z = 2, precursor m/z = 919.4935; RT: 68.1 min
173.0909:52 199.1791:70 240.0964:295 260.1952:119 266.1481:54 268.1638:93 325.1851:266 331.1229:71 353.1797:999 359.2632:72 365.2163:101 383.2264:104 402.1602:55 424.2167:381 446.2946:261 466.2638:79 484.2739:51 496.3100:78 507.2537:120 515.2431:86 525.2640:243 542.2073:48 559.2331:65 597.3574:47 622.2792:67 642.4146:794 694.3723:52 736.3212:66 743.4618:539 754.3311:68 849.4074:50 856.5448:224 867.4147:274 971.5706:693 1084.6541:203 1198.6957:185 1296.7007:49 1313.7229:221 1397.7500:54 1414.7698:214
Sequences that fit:
* [Gln->pyro-Glu]-QQLATDNIDITPVSVIK [very strong]
Elemental formula: C81H136N20O28; Explained intensity: 90%; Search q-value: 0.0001; Stretches of unproven order: Q1-Q2, P12-V13, I16-K17
Peak assignments:
* 353.1797 = b3
* 642.4146 = y6
* 971.5706 = y9
* 743.4618 = y7
* 424.2167 = b4
* 240.0964 = b2
* 867.4147 = b8
* 325.1851 = a3
* 446.2946 = y4
* 525.2640 = b5
* 856.5448 = y8
* 1313.7229 = y12
* 1414.7698 = y13
* 1084.6541 = y10
* 1198.6957 = y11
* 507.2537 = b5-H2O
* 260.1952 = y2
* 383.2264 = int PVSV
* 496.3100 = int PVSVI
* 359.2632 = y3
* 331.1229 = int TDN
* 754.3311 = b7
* 622.2792 = b6-H2O
* 736.3212 = b7-H2O
* 402.1602 = int ATDN
* 1397.7500 = y13-NH3
* 173.0909 = int AT
* 849.4074 = b8-H2O
* 1296.7007 = y12-NH3

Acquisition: enzyme=trypsin. Fragmentation was carried out by HCD, with Orbitrap Fusion Lumos as the instrument.